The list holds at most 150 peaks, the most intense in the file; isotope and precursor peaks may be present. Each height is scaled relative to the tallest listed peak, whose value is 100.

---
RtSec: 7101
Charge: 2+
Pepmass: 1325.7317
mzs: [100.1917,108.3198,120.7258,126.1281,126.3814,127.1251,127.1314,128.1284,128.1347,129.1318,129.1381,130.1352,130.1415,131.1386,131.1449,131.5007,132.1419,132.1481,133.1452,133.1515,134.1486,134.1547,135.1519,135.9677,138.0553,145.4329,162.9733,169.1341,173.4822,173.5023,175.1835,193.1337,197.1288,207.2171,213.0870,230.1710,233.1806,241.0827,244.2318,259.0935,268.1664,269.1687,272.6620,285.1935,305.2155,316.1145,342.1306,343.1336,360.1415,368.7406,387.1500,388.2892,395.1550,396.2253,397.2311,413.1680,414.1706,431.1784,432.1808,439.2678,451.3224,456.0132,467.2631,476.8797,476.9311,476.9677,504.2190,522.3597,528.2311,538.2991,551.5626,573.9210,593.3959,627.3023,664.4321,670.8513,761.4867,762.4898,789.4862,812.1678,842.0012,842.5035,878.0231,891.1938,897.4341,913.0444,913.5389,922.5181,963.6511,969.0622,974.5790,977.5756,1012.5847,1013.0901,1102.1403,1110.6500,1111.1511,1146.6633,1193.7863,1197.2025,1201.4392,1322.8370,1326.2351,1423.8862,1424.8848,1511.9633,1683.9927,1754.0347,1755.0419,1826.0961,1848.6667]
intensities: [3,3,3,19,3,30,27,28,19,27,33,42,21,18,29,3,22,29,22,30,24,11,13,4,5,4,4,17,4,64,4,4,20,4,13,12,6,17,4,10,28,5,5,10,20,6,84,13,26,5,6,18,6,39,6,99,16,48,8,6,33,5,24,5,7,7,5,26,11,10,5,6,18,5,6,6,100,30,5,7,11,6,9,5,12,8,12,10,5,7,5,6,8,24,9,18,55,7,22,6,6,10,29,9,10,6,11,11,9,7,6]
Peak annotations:
451.3224  y1
522.3597  y2
593.3959  y3
664.4321  y4
761.4867  y5
1193.7863  y6
1322.8370  y7
1423.8862  y8
842.0012  y11²⁺
1754.0347  y12
913.0444  y13²⁺
1012.5847  y15²⁺
1110.6500  y17²⁺
259.0935  b2
360.1415  b3
431.1784  b4
528.2311  b5
627.3023  b6
897.4341  b9
789.4862  y10-H2O²⁺
1102.1403  y17-NH3²⁺
241.0827  b2-H2O
342.1306  b3-H2O
413.1680  b4-H2O
169.1341  PV-CO internal
197.1288  PV internal
268.1664  APV internal
396.2253  PVAQ internal
467.2631  PVAQA internal
538.2991  PVAQAA internal
305.2155  whole tag
126.1281  tag reporter
127.1251  tag reporter
127.1314  tag reporter
128.1284  tag reporter
128.1347  tag reporter
129.1318  tag reporter
129.1381  tag reporter
130.1352  tag reporter
130.1415  tag reporter
131.1386  tag reporter
131.1449  tag reporter
132.1419  tag reporter
132.1481  tag reporter
133.1452  tag reporter
133.1515  tag reporter
134.1486  tag reporter
134.1547  tag reporter
135.1519  tag reporter
269.1687  APV internal isotope
343.1336  b3-H2O isotope
397.2311  PVAQ internal isotope
414.1706  b4-H2O isotope
432.1808  b4 isotope
762.4898  y5 isotope
842.5035  y11²⁺ isotope
913.5389  y13²⁺ isotope
1424.8848  y8 isotope
1755.0419  y12 isotope
Ranked matches:
1) [Acetyl]-SETAPVAQAASTATEK[TMTpro]PAAAK[TMTpro] 99%
Modified residues: acetylation on the N-terminus, a TMTpro tag on K16 and a TMTpro tag on K21
Formula: C102[13C]14H194N26[15N]4O39
Error: +0.7 ppm
Share of listed intensity explained: 74%
Bonds covered: 16 of 20
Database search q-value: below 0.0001
Protein's organism: Mus musculus
Measured neutral mass: 2649.449 Da
Residues whose order the peaks leave open: S1-E2, A7-Q8, S11-A13

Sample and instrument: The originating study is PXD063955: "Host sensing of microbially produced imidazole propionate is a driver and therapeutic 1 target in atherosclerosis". Species: Mus musculus. Digest: trypsin. Spectra were acquired by HCD fragmentation; the instrument was Orbitrap Fusion.